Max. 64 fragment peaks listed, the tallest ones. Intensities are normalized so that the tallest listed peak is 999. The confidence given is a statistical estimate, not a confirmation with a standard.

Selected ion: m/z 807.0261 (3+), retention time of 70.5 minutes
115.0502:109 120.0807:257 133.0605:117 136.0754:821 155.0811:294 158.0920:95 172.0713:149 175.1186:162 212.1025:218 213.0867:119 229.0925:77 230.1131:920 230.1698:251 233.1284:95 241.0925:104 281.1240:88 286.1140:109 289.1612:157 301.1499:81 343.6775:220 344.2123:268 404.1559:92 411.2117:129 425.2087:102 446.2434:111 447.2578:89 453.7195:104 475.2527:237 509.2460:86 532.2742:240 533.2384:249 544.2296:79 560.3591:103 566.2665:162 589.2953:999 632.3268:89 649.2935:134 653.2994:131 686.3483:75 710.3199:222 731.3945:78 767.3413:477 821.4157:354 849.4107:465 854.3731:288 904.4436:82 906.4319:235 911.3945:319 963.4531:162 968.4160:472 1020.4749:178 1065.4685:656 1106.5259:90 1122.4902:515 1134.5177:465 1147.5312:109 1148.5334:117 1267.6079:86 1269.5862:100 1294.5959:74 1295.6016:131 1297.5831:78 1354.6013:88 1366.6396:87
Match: (+229.16)-NMGGPYGGGNYGPGGSGGSGGYGGR (confidence 99%)
Monoisotopic mass: 2418.0610 Da; Mass error: -1.9 ppm; Share of listed intensity explained: 73%; Backbone bonds with an ion: 22 of 24; Protein: Heterogeneous nuclear ribonucleoproteins A2/B1 (Hnrnpa2b1, O88569); Position in protein: 326-350; Species: Mus musculus; Residues whose order the peaks leave open: G21-Y22
Assigned peaks:
  115.0502 int GG
  136.0754 Y immonium
  155.0811 int GP
  158.0920 y1-NH3
  172.0713 int GN
  175.1186 y1
  212.1025 int GGP
  229.0925 int GGN
  230.1698 intact tag
  286.1140 int GGGN
  289.1612 y3
  344.2123 b1
  447.2578 a2
  475.2527 b2
  509.2460 y5
  532.2742 b3
  533.2384 y13++
  566.2665 y6
  589.2953 b4
  653.2994 y7
  686.3483 b5
  710.3199 y8
  767.3413 y9
  821.4157 a6
  849.4107 b6
  854.3731 y10
  906.4319 b7
  911.3945 y11
  963.4531 b8
  968.4160 y12
  1020.4749 b9
  1065.4685 y13
  1106.5259 a10
  1122.4902 y14
  1134.5177 b10
  1269.5862 a11
  1297.5831 b11
  1354.6013 b12

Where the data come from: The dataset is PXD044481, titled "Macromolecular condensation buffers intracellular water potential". In terms of species, the sample is from Mus musculus. The proteins had been digested by trypsin. Instrument used: Q Exactive. Fragmentation used: HCD.